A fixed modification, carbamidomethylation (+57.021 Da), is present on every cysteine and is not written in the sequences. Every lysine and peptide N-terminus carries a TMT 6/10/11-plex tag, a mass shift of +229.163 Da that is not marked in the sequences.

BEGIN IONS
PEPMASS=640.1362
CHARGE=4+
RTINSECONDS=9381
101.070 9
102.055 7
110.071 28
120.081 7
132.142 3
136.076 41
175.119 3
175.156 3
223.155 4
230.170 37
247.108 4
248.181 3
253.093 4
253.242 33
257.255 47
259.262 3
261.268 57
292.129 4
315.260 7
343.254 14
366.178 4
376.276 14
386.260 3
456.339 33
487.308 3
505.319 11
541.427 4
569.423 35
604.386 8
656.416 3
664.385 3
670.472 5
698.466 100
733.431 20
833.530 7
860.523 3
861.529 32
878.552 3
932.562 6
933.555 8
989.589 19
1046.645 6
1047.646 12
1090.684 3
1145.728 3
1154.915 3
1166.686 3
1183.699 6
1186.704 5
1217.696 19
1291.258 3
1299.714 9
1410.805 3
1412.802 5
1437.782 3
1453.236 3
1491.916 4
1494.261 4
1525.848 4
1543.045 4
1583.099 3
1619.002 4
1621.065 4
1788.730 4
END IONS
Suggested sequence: ILLEYQLDHLKEVEK
Confidence: 0.99
Theoretical neutral mass: 2556.5136 Da | Error: +0.8 ppm | Explained intensity: 61% | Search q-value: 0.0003 | Order taken from the database: L7-D8, H9-L10
Annotation:
imm(Q) 101.070
imm(E) 102.055
imm(H) 110.071
imm(Y) 136.076
whole tag 230.170
DH internal 253.093
YQ internal 292.129
a1+ 315.260
b1+ 343.254
LDH internal 366.178
y1+ 376.276
b2+ 456.339
y2-H2O+ 487.308
y2+ 505.319
a3+ 541.427
b3+ 569.423
y3+ 604.386
a4+ 670.472
b4+ 698.466
y4+ 733.431
a5+ 833.530
b5+ 861.529
b6+ 989.589
y5+ 1090.684
b8+ 1217.696

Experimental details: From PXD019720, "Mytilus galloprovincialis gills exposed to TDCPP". Sample source (organism): Mytilus galloprovincialis. Sample details: run type: fraction series; material: gills; mixed conditions: control, solvent control (acetone) and TDCPP 10 µg/L at 7 and 28 days; extract: high pH reversed-phase peptide fraction; fraction: fraction 6. Digestion enzyme: trypsin. What were the spectra measured on? LTQ Orbitrap Elite.